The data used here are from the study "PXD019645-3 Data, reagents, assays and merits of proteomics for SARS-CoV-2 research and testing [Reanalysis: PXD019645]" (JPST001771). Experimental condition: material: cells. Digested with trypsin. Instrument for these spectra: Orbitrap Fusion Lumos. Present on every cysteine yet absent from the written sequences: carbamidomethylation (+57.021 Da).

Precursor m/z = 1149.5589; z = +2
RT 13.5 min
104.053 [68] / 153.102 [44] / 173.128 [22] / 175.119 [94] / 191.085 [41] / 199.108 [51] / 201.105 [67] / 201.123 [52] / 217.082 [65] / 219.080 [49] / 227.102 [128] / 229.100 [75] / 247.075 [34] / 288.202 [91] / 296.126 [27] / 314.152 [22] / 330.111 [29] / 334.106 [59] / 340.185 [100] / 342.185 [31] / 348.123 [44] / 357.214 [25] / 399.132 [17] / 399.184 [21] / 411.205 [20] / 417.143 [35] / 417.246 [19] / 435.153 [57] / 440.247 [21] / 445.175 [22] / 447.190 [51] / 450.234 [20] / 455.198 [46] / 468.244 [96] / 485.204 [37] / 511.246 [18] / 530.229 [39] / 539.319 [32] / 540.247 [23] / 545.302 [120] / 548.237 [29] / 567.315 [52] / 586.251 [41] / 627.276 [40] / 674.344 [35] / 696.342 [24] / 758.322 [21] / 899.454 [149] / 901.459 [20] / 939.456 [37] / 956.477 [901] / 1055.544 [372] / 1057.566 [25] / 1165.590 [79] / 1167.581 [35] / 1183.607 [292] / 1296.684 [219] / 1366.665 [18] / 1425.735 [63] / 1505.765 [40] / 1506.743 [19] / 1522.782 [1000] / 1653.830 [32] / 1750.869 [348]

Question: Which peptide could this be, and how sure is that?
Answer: LSMDTPMPELQVGPQEQELR - 0.99

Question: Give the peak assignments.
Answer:
  104.053 imm M
  173.128 a2+
  175.119 y1+
  191.085 int(SM-CO)
  199.108 int(TP)
  201.105 int(PM-CO)
  201.123 b2+
  217.082 int(DT)
  219.080 int(SM)
  227.102 int(PE)
  229.100 int(PM)
  247.075 int(MD)
  288.202 y2+
  314.152 b3-H2O+
  330.111 int(MDT-H2O)
  334.106 int(SMD)
  340.185 int(PEL)
  348.123 int(MDT)
  417.246 y3+
  435.153 int(SMDT)
  445.175 int(MDTP)
  447.190 b4+
  455.198 int(PMPE)
  468.244 int(PELQ)
  530.229 b5-H2O+
  545.302 y4+
  548.237 b5+
  567.315 int(PELQV)
  627.276 b6-H2O+
  674.344 y5+
  696.342 int(PMPELQ)
  758.322 b7-H2O+
  899.454 y7+
  939.456 y8-NH3+
  956.477 y8+
  1055.544 y9+
  1165.590 y10-H2O+
  1183.607 y10+
  1296.684 y11+
  1425.735 y12+
  1505.765 y13-NH3+
  1522.782 y13+
  1653.830 y14+
  1750.869 y15+

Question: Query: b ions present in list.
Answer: b2, b4 and b5.

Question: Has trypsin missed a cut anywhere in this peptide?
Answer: None present.

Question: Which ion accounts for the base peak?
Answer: The ion observed at m/z 1522.782 is y13+. It represents the last 13 residues (PELQVGPQEQELR), charge 1+.

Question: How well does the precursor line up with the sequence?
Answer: Computed m/z 1149.5589, giving 0.0 ppm error.